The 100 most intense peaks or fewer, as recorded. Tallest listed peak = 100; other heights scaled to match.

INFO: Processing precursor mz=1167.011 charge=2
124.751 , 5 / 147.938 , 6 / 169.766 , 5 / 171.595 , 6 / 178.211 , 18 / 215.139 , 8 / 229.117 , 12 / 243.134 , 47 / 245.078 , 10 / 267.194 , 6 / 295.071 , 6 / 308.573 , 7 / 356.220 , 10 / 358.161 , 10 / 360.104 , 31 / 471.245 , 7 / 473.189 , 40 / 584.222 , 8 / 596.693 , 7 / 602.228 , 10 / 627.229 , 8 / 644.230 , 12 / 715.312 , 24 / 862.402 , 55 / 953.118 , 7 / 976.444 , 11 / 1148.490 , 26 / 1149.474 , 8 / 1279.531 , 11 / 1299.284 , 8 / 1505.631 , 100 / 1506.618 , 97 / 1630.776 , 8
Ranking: {"IEIDEDLPEMGDNPAEM(+15.99)EAAK": "strong"}
Matched intensity: 63% | Bonds covered: 9 of 20
Identified fragments: 862.402: y8, 976.444: y9, 1148.490: y11, 1279.531: y12, 1505.631: y14, 243.134: b2, 356.220: b3, 471.245: b4, 715.312: b6, 215.139: a2, 229.117: internal ID, 245.078: internal DE, 358.161: internal EID, 360.104: internal DED, 473.189: internal IDED

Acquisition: Organisms in this study: Spodoptera frugiperda and Trichoplusia ni. Conditions of this sample: strain: High Five; material: cells; extract: tryptic peptides, high pH reversed-phase prefractionated; method: MaxQuant Andromeda peak list, HCD FTMS. The proteins had been digested by trypsin. Note that fragments of known charge are reported as if singly charged.